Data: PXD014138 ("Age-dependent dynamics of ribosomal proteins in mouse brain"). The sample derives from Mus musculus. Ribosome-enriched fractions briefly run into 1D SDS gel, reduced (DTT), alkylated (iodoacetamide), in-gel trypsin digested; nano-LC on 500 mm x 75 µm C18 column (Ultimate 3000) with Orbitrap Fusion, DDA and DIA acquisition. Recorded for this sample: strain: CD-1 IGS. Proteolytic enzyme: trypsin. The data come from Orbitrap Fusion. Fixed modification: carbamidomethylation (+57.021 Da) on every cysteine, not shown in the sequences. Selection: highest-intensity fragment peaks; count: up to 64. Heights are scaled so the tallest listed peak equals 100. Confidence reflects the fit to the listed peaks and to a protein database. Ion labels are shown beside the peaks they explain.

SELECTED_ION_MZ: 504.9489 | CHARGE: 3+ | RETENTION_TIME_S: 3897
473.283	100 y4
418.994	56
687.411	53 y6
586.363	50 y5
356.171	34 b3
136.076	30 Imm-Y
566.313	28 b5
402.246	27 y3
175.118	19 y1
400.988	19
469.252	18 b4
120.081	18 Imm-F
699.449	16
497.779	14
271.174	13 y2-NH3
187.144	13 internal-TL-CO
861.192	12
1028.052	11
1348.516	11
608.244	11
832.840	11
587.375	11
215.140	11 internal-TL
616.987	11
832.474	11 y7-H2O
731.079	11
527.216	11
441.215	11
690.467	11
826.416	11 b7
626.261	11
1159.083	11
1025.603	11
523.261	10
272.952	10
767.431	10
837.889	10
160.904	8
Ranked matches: {"AFHLPPYTLANLR": "99%"}
PTMs: none
Elemental formula: C72H109N19O17
Precursor mass error: -0.0 ppm
Intensity explained: 59%
Cleavages seen: 8 of 12
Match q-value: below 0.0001
Protein: Protocadherin Fat 2 (Fat2, Q5F226)
Taxon: Mus musculus
Order not shown by the fragments: A1-H3, P6-Y7, N11-L12